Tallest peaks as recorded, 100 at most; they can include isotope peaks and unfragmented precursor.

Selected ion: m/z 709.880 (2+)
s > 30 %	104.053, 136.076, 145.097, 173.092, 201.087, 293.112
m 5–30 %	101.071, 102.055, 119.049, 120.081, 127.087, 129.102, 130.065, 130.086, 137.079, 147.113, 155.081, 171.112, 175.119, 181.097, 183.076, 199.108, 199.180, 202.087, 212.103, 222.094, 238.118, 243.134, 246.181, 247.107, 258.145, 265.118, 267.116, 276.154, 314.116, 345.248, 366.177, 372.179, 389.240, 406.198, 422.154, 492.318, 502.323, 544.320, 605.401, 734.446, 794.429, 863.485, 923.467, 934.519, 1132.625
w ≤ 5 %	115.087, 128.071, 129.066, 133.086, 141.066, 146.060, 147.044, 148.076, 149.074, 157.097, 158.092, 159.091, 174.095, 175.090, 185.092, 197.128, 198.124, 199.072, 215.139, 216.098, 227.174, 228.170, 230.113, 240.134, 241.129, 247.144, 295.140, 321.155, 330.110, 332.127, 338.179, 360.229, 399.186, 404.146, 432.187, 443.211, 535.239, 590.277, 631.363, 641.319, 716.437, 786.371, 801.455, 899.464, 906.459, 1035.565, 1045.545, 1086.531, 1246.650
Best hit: TAGGPTAEELFVVK (0.99)
Modifications: none
Elemental formula: C64H103N15O21
Theoretical neutral mass: 1417.7453 Da
Share of listed intensity explained: 36%
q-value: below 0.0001
Protein match: Quinol oxidase subunit 3 (qoxC, A0A0B6APE9)
Residues whose order the peaks leave open: T1-A2
Fragment assignments: 173.092 = b2 | 145.097 = a2 | 155.081 = b2-H2O | 147.113 = y1 | 129.102 = y1-H2O | 130.086 = y1-NH3 | 246.181 = y2 | 934.519 = y8 | 492.318 = y4 | 863.485 = y7 | 212.103 = b3-H2O | 120.081 = Imm-F | 102.055 = Imm-E | 1132.625 = y10 | 345.248 = y3 | 372.179 = int(EEL) | 605.401 = y5 | 734.446 = y6 | 366.177 = b5-H2O | 230.113 = b3 | 1035.565 = y9 | 174.095 = b2 iso1 | 399.186 = int(PTAE) | 360.229 = int(LFV) | 443.211 = int(AEEL) | 228.170 = y2-H2O | 716.437 = y6-H2O
Further peaks fit a co-eluting peptide: EAMYEYEILEK (2+), giving 201.087 = b2 | 276.154 = y2 | 332.127 = b3 | 389.240 = y3 | 502.323 = y4 | 631.363 = y5 | 794.429 = y6 | 923.467 = y7 | 1086.531 = y8

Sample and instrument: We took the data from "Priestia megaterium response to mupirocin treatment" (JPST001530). Organism of origin: Priestia megaterium NBRC 15308 = ATCC 14581. Sample details: strain: NBRC 15308 (ATCC 14581). Proteolysis: trypsin. For these measurements the instrument was Q Exactive.